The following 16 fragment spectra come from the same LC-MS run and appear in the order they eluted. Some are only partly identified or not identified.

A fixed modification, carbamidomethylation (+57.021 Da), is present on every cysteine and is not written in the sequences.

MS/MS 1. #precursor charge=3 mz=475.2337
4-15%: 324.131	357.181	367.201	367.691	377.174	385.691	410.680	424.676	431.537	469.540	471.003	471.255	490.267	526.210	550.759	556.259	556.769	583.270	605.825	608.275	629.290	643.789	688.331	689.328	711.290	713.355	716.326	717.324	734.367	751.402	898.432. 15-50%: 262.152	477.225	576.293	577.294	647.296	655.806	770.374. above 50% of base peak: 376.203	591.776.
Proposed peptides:
  IQANMDPAHRDR	90%
Precursor mass error: +0.4 ppm
Peak identities: 367.201 is y6-H2O++, 367.691 is y6-NH3++, 376.203 is y6++, 556.259 is y9++, 591.776 is y10++, 647.296 is y11-NH3++, 655.806 is y11++, 734.367 is y6-NH3, 751.402 is y6
Another precursor seems to contribute: HADMAQGHVNMGR/3 at m/z 475.22, with 324.131 is b3, 477.225 is y4, 526.210 is b5, 576.293 is y5, 711.290 is b7, 713.355 is y6, 770.374 is y7, 898.432 is y8

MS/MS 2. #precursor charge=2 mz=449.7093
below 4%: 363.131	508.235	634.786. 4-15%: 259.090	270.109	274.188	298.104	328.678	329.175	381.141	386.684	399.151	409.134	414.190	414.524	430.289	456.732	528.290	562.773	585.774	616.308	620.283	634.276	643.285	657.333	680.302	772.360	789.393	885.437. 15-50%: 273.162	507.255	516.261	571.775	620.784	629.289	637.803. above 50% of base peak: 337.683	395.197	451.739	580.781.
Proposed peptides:
  FATAADM(+15.99)R	60%
Peak identities: 616.308 is y6-CH4SO, 680.302 is y6

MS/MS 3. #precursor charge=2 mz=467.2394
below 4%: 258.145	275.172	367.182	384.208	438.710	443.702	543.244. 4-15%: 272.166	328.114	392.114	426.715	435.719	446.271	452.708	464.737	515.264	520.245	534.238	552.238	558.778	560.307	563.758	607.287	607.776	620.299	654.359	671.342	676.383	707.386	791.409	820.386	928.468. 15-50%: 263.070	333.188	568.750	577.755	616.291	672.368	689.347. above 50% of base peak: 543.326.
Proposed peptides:
  LMEGEVQK	90%
Precursor mass error: +0.6 ppm
Peak identities: 258.145 is y2-NH3, 275.172 is y2, 560.307 is y5, 671.342 is y6-H2O, 689.347 is y6, 820.386 is y7
Another precursor seems to contribute: DM(+15.99)EPIGTR/2 at m/z 467.72, with 263.070 is b2, 333.188 is y3, 392.114 is b3, 446.271 is y4, 543.326 is y5, 672.368 is y6

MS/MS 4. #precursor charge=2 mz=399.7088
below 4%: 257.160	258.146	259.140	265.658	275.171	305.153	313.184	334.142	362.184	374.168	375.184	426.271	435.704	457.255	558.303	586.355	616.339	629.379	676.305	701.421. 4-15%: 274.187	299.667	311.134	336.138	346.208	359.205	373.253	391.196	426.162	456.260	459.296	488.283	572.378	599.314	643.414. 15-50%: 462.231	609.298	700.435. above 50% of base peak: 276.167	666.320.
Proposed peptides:
  (-17.03)-QAQDVVR	90%
Precursor mass error: -0.1 ppm
Peak identities: 257.160 is y2-NH3, 274.187 is y2, 299.667 is y5-H2O++, 311.134 is b3, 373.253 is y3, 391.196 is p-NH3++, 426.162 is b4, 488.283 is y4, 599.314 is y5-NH3, 616.339 is y5
Another precursor seems to contribute: MGFADTR/2 at m/z 399.18, with 276.167 is y2, 336.138 is b3, 462.231 is y4, 609.298 is y5, 666.320 is y6

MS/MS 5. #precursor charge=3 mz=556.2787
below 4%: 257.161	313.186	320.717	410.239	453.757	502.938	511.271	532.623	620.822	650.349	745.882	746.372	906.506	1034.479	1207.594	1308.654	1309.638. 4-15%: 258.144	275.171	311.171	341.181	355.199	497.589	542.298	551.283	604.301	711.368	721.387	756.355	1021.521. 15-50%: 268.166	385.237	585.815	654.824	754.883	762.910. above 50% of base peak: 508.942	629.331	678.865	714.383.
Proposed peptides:
  SASITGEDGKAVFEQK	99%
Precursor mass error: -4.0 ppm
Peak identities: 257.161 is y2-H2O, 258.144 is y2-NH3, 275.171 is y2, 341.181 is b4-H2O, 453.757 is y8++, 511.271 is y9++, 551.283 is y4, 604.301 is y11++, 650.349 is y5, 654.824 is y12++, 711.368 is y13++, 721.387 is y6, 745.882 is y14-H2O++, 746.372 is y14-NH3++, 754.883 is y14++, 906.506 is y8, 1021.521 is y9, 1207.594 is y11, 1308.654 is y12

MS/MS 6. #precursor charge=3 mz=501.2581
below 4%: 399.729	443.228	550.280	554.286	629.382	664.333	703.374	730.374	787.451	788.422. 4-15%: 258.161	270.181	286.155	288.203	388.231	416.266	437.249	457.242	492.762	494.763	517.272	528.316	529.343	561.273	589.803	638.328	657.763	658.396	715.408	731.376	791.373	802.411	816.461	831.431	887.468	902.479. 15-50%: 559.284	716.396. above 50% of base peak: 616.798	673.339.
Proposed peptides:
  GVLDEDRVTEAAAR	99%
Precursor mass error: -0.5 ppm
Peak identities: 270.181 is b3, 388.231 is y4, 437.249 is y8++, 494.763 is y9++, 517.272 is y5, 550.280 is y10-H2O++, 559.284 is y10++, 616.798 is y11++, 664.333 is b13++, 673.339 is y12++

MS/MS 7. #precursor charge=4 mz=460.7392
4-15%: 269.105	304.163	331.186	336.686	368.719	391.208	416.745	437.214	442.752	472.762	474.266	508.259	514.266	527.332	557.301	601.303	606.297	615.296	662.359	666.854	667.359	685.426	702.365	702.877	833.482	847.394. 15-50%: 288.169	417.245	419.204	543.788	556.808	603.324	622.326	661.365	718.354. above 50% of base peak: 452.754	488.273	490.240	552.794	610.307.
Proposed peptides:
  EAVHALDEASRPFIER	99%
Precursor mass error: +0.1 ppm
Peak identities: 304.163 is y2, 331.186 is y5++, 417.245 is y3, 419.204 is b4-H2O, 437.214 is b4, 452.754 is y7++, 488.273 is y8++, 490.240 is b5-H2O, 508.259 is b5, 514.266 is y13+++, 543.788 is y9-H2O++, 552.794 is y9++, 601.303 is y10-H2O++, 603.324 is b6-H2O, 610.307 is y10++, 661.365 is y5, 666.854 is y11++, 667.359 is y11++ 13C, 702.365 is y12++, 718.354 is b7-H2O, 847.394 is b8-H2O

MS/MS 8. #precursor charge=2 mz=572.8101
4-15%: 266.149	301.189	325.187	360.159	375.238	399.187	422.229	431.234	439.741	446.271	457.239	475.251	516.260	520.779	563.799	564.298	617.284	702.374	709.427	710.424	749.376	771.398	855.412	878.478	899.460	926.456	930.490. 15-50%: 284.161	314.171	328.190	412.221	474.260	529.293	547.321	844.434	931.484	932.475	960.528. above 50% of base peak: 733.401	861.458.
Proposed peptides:
  SPVQWTATVR	99%
Precursor mass error: +1.7 ppm
Peak identities: 266.149 is b3-H2O, 284.161 is b3, 325.187 is internal PVQ, 375.238 is y3, 412.221 is b4, 422.229 is y7-H2O++, 431.234 is y7++, 446.271 is y4, 520.779 is y9-NH3++, 529.293 is y9++, 547.321 is y5, 563.799 is p-H2O++, 564.298 is p-NH3++, 733.401 is y6, 844.434 is y7-NH3, 861.458 is y7, 960.528 is y8

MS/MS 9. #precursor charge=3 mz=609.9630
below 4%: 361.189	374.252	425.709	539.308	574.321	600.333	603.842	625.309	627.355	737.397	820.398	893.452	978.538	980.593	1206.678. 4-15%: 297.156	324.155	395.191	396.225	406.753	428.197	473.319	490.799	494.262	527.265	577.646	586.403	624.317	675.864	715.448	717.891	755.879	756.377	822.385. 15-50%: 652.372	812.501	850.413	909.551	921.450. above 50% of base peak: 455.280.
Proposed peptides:
  STECCLVQIHGPELGK	90%
Precursor mass error: +0.9 ppm
Peak identities: 539.308 is y10++, 600.333 is y6, 675.864 is y12++, 737.397 is y7, 755.879 is y13++, 756.377 is y13++ 13C, 820.398 is y14++, 978.538 is y9
Another precursor seems to contribute: VPAQMPPEAPPELVAKR/3 at m/z 610.67, with 374.252 is y3, 396.225 is b4, 473.319 is y4, 527.265 is b5, 586.403 is y5, 624.317 is b6, 715.448 is y6, 812.501 is y7, 850.413 is b8, 909.551 is y8, 921.450 is b9, 980.593 is y9, 1206.678 is y11

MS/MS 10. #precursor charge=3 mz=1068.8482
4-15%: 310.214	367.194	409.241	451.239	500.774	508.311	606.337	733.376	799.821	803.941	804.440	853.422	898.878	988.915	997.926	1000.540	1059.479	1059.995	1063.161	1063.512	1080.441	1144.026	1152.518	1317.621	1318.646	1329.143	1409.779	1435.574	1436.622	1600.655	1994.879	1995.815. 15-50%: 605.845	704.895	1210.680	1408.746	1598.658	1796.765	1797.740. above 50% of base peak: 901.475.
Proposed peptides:
  ASSSGGTDSSSRPEEYPTPTPIVPAPSSLSSR	90%
Precursor mass error: +0.3 ppm
Peak identities: 310.214 is internal PIV, 367.194 is y7++, 409.241 is internal PTPI, 451.239 is y9++, 500.774 is y10++, 508.311 is internal PTPIV, 605.845 is y12++, 704.895 is y14++, 733.376 is y7, 799.821 is b16++, 803.941 is y16++, 804.440 is y16++ 13C, 898.878 is b18++, 901.475 is y9, 988.915 is b20-H2O++, 997.926 is b20++, 1000.540 is y10, 1063.161 is p-NH3+++, 1080.441 is b12, 1144.026 is b23-NH3++, 1152.518 is b23++, 1210.680 is y12, 1329.143 is y25++, 1435.574 is b15, 1598.658 is b16, 1796.765 is b18, 1994.879 is b20

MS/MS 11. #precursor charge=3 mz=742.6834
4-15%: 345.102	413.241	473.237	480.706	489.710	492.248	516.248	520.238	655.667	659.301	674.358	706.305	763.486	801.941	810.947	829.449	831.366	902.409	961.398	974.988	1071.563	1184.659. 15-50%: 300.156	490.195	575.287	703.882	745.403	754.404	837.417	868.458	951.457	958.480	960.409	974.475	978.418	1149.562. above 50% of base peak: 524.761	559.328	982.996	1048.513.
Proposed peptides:
  LDAGYGEGNTVTPNYDPMIAK	99%
Precursor mass error: -1.2 ppm
Peak identities: 300.156 is b3, 490.195 is internal PNYD, 492.248 is a5, 516.248 is y9-NH3++, 520.238 is b5, 524.761 is y9++, 559.328 is y5, 575.287 is y10++, 674.358 is y6, 706.305 is b7, 837.417 is y7, 951.457 is y8, 960.409 is b10-H2O, 961.398 is b10-NH3, 978.418 is b10, 1048.513 is y9, 1149.562 is y10

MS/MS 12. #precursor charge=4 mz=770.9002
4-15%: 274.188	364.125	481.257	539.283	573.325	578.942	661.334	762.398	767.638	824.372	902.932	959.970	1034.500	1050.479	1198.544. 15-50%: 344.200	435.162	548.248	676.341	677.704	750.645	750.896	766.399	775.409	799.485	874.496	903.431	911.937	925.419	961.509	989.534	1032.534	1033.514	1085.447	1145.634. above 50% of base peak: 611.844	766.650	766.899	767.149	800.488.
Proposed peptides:
  QHDALLGAEDPKLSEM(+15.99)ALLASVVHTYQK	90%
Precursor mass error: +2.2 ppm
Peak identities: 364.125 is b3-NH3, 435.162 is b4-NH3, 481.257 is y8++, 539.283 is y4, 548.248 is b5-NH3, 573.325 is y10++, 661.334 is b6-NH3, 676.341 is y5, 677.704 is y18+++, 766.399 is p-H2O++++, 766.650 is p-NH3++++, 766.899 is p-NH3++++ 13C, 767.149 is p-NH3++++ 13C2, 775.409 is y6, 902.932 is b17-H2O++, 903.431 is b17-NH3++, 911.937 is b17++, 959.970 is b18-NH3++, 961.509 is y8, 1032.534 is y9, 1050.479 is b10, 1145.634 is y10

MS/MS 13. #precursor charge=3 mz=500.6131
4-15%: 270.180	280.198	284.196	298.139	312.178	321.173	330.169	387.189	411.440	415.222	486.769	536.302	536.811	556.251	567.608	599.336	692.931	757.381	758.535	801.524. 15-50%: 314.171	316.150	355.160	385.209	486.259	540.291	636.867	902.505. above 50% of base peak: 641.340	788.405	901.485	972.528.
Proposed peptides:
  ITDVVAIFTEVHR	99%
Precursor mass error: +2.1 ppm
Peak identities: 270.180 is internal VVA, 284.196 is internal VAI, 298.139 is internal TDV-H2O, 312.178 is y2, 314.171 is internal DVV, 316.150 is internal TDV, 321.173 is y5++, 330.169 is b3, 385.209 is internal DVVA, 415.222 is internal TDVV, 486.769 is y8++, 536.302 is y9++, 540.291 is y4, 599.336 is b6, 641.340 is y5, 788.405 is y6, 901.485 is y7, 972.528 is y8

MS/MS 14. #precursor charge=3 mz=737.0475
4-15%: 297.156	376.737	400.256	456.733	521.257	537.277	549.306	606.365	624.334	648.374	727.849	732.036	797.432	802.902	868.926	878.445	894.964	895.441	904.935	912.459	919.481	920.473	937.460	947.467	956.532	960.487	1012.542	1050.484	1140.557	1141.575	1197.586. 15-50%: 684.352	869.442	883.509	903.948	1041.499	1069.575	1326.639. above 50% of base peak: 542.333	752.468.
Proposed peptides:
  AHGGTLFLDEVGEMPLPAQVK	99%
Precursor mass error: -1.9 ppm
Peak identities: 297.156 is internal PAQ, 376.737 is y7++, 456.733 is b9++, 521.257 is b10++, 537.277 is b6, 542.333 is y5, 606.365 is internal PLPAQV, 684.352 is b7, 752.468 is y7, 797.432 is b8, 883.509 is y8, 912.459 is b9, 1012.542 is y9, 1041.499 is b10, 1069.575 is y10, 1140.557 is b11, 1197.586 is b12, 1326.639 is b13

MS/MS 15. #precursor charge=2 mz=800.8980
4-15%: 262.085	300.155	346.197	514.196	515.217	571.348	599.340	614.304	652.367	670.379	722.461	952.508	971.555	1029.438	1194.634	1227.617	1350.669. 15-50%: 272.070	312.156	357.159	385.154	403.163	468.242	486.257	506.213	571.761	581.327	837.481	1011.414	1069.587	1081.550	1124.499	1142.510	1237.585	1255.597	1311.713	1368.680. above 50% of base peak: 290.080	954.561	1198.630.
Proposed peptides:
  ECIEDPERLLLDV	99%
Precursor mass error: +0.0 ppm
Peak identities: 262.085 is a2, 272.070 is b2-H2O, 290.080 is b2, 346.197 is y3, 385.154 is b3-H2O, 403.163 is b3, 506.213 is b8-H2O++, 514.196 is b4-H2O, 515.217 is b8++, 571.761 is b9++, 954.561 is y8, 1011.414 is b8-H2O, 1029.438 is b8, 1069.587 is y9, 1124.499 is b9-H2O, 1142.510 is b9, 1198.630 is y10, 1237.585 is b10-H2O, 1255.597 is b10, 1311.713 is y11, 1350.669 is b11-H2O, 1368.680 is b11

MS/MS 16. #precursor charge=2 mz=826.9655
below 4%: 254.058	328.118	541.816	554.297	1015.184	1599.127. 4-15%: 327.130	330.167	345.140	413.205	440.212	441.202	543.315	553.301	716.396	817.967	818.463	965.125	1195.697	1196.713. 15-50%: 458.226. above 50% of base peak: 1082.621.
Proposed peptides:
  QSELLPGIVGELLER	90%
Precursor mass error: +1.2 ppm
Peak identities: 327.130 is b3-H2O, 328.118 is b3-NH3, 330.167 is internal SEL, 345.140 is b3, 440.212 is b4-H2O, 441.202 is b4-NH3, 458.226 is b4, 541.816 is y10++, 553.301 is b5-H2O, 716.396 is y6, 817.967 is p-H2O++, 818.463 is p-NH3++, 1082.621 is y10, 1195.697 is y11

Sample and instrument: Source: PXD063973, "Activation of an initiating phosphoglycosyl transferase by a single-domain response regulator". The origin of the sample is Myxococcus xanthus DK 1622. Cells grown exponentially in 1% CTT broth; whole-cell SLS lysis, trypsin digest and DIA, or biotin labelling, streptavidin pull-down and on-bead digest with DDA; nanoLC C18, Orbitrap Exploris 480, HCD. The sample: strain: DK1622 background; material: cells. Digestion protease: trypsin. Instrument and fragmentation method: Orbitrap Exploris 480, HCD.